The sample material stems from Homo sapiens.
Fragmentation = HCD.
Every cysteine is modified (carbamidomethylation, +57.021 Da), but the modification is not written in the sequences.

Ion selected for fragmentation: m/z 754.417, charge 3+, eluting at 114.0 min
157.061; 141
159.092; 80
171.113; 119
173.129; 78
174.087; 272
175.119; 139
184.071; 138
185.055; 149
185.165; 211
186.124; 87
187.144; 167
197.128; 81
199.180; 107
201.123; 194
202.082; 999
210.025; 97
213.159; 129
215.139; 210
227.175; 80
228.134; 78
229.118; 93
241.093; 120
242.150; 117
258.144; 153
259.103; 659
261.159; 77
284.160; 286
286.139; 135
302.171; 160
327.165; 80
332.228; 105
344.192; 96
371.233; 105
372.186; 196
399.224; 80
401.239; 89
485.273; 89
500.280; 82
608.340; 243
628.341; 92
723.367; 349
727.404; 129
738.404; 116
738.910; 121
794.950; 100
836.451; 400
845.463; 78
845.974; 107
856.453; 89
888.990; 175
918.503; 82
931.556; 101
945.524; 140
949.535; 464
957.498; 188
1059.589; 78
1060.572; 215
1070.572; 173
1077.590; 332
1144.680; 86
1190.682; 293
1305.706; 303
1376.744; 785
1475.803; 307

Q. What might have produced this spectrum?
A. {"NSGLLSTLVADLQLIDFEGKK": "near certain"}

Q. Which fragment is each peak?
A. int. GL at 171.113; int. LS-CO at 173.129; a2 at 174.087; b2-H2O at 184.071; b2-NH3 at 185.055; int. LV-CO at 185.165; int. GK at 186.124; int. TL-CO at 187.144; int. TL-H2O at 197.128; int. LL-CO at 199.180; int. LS at 201.123; b2 at 202.082; int. LV at 213.159; int. TL at 215.139; int. LL at 227.175; int. DL at 229.118; b3-H2O at 241.093; int. LQ at 242.150; int. SGL at 258.144; b3 at 259.103; int. LST-H2O at 284.160; int. VAD at 286.139; int. LST at 302.171; y3 at 332.228; a4 at 344.192; b4 at 372.186; int. LVAD at 399.224; int. STLV at 401.239; b5 at 485.273; y5 at 608.340; y6 at 723.367; y13++ at 738.404; y13++ iso1 at 738.910; y14++ at 794.950; y7 at 836.451; y15++ at 845.463; y16++ at 888.990; y17++ at 945.524; y8 at 949.535; y9-H2O at 1059.589; y9-NH3 at 1060.572; y9 at 1077.590; y10 at 1190.682; y11 at 1305.706; y12 at 1376.744; y13 at 1475.803

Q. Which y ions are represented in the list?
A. y3, y5, y6, y7, y8, y9, y10, y11, y12, y13, y14, y15, y16 and y17.